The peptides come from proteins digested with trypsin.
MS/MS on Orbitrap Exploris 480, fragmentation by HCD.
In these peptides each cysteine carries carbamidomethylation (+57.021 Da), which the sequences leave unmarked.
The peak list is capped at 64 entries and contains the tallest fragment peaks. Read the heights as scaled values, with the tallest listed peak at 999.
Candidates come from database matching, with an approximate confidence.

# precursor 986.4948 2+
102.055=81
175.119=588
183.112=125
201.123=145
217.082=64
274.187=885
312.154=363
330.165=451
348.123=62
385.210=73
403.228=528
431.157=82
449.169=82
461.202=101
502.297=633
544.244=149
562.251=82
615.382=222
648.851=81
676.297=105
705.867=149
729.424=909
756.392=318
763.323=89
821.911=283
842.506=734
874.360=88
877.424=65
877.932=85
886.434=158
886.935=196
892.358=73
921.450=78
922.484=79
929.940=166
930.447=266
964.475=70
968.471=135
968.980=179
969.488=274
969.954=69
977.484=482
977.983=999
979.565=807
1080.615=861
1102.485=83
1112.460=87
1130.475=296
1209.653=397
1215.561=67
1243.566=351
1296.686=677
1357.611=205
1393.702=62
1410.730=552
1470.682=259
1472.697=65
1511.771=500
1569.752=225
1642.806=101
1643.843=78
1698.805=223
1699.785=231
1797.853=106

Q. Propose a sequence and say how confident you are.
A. LSEMTNSETHLNIVEVR (very strong, 99%)

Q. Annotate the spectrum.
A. imm E at 102.06 | y1 at 175.12 | b2-H2O at 183.11 | b2 at 201.12 | internal SE at 217.08 | y2 at 274.19 | b3-H2O at 312.15 | b3 at 330.17 | internal SEM at 348.12 | y3 at 403.23 | internal SEMT at 449.17 | b4 at 461.20 | y4 at 502.30 | b5-H2O at 544.24 | b5 at 562.25 | y5 at 615.38 | y11 2+ at 648.85 | b6 at 676.30 | y12 2+ at 705.87 | y6 at 729.42 | y13 2+ at 756.39 | b7 at 763.32 | y14 2+ at 821.91 | y7 at 842.51 | b8-H2O at 874.36 | y15-H2O 2+ at 877.42 | y15-H2O 2+ 13C at 877.93 | y15 2+ at 886.43 | y15 2+ 13C at 886.94 | y16 2+ at 929.94 | y16 2+ 13C at 930.45 | prec-H2O 2+ at 977.48 | prec-NH3 2+ at 977.98 | y8 at 979.57 | y9 at 1080.62 | a10 at 1102.49 | b10-H2O at 1112.46 | b10 at 1130.48 | y10 at 1209.65 | a11 at 1215.56 | b11 at 1243.57 | y11 at 1296.69 | b12 at 1357.61 | y12-NH3 at 1393.70 | y12 at 1410.73 | b13 at 1470.68 | y13 at 1511.77 | b14 at 1569.75 | y14 at 1642.81 | b15 at 1698.81 | b16 at 1797.85

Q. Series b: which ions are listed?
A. b2, b3, b4, b5, b6, b7, b10, b11, b12, b13, b14, b15 and b16.

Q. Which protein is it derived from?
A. Small ribosomal subunit protein uS3 (rpsC, Q1MID5, Rhizobium johnstonii), residues 91 to 107.